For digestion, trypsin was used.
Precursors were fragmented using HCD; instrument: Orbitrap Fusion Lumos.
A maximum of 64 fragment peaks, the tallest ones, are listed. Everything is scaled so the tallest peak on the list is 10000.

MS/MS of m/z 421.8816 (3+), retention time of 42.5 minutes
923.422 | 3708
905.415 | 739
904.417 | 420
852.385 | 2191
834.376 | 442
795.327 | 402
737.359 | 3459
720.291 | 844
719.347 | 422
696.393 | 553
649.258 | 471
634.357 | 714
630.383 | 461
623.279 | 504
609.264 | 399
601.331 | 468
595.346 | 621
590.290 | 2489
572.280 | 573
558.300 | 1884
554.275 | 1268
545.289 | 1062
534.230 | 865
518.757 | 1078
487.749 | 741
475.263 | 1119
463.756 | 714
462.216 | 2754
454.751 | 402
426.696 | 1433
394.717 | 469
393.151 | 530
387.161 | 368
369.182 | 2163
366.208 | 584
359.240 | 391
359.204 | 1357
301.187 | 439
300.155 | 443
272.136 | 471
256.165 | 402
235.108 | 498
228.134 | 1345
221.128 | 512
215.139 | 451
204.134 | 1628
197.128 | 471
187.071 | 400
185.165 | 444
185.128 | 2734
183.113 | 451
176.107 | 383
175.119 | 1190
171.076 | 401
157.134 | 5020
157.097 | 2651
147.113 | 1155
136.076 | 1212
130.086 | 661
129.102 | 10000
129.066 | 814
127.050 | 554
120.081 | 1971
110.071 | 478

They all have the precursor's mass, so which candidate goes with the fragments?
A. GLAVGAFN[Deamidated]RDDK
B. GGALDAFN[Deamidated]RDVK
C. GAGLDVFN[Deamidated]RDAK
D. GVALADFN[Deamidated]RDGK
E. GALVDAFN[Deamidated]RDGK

D - GVALADFN[Deamidated]RDGK. Per candidate, the matched b and y ions number 3 for A, 1 for B, 2 for C, 14 for D and 9 for E.

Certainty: firm, 99%
What each peak is:
ion	m/z
y_1	147.113
y_2	204.134
y_4	475.263
y_5	590.290
y_6	737.359
y_6(2+)	369.182
y_7	852.385
y_7(2+)	426.696
y_8	923.422
y_8(2+)	462.216
y_9(2+)	518.757
y_10(2+)	554.275
b_2	157.097
b_3	228.134
y_1-NH3	130.086
y_5-H2O	572.280
y_6-H2O	719.347
y_7-H2O	834.376
y_8-H2O	905.415
a_2	129.102
AL-CO internal	157.134
AL internal	185.128
AD internal	187.071
ALA internal	256.165
N[Deamidated]R internal	272.136
LAD internal	300.155
N[Deamidated]RD internal	387.161
DFN[Deamidated]R internal	534.230
immonium F	120.081